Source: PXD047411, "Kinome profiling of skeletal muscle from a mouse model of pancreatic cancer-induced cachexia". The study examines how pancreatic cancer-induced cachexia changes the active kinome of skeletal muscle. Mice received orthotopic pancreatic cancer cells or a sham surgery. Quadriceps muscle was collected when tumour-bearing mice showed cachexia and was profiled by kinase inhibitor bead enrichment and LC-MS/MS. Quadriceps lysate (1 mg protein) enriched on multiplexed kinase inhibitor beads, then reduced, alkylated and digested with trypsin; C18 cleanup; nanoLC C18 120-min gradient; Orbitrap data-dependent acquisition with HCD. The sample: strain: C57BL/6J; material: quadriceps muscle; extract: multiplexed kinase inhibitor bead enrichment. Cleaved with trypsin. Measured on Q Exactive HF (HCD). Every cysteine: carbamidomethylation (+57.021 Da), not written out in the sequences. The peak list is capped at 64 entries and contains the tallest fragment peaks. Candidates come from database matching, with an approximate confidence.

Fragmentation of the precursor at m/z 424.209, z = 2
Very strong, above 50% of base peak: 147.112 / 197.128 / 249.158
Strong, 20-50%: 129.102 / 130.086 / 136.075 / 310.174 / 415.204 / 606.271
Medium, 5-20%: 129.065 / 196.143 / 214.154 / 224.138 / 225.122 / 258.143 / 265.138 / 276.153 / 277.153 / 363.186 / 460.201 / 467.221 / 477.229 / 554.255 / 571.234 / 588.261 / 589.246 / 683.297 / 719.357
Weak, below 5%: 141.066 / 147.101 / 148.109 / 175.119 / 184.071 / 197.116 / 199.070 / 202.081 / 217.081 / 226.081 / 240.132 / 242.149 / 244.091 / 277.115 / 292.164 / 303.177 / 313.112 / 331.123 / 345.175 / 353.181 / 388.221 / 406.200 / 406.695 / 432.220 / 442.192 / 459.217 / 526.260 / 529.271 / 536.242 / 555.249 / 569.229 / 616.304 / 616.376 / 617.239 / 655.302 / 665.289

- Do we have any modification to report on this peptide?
  Negative.

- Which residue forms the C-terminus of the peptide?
  Lysine (K).

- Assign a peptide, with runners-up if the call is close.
  #1 QLENSEK [0.99]

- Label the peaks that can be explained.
  147.112 is y(1), 415.204 is parent-H2O²⁺, 129.102 is y(1)-H2O, 130.086 is y(1)-NH3, 606.271 is y(5), 477.229 is y(4), 588.261 is y(5)-H2O, 363.186 is y(3), 214.154 is a(2), 225.122 is b(2)-NH3, 589.246 is y(5)-NH3, 460.201 is y(4)-NH3, 224.138 is b(2)-H2O, 258.143 is y(2)-H2O, 554.255 is b(5)-H2O, 719.357 is y(6), 276.153 is y(2), 467.221 is b(4)-H2O, 683.297 is b(6)-H2O, 313.112 is int(ENS-H2O), 202.081 is int(NS), 353.181 is b(3)-H2O, 226.081 is int(EN-H2O), 345.175 is y(3)-H2O, 244.091 is int(EN), 459.217 is y(4)-H2O, 242.149 is b(2), 331.123 is int(ENS), 199.070 is int(SE-H2O), 217.081 is int(SE), 184.071 is int(NS-H2O)

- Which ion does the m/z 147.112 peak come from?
  The m/z 147.112 peak is y(1), meaning the last residue (K), charge 1+.

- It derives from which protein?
  Titin (Ttn, A2ASS6), residues 33397 to 33403.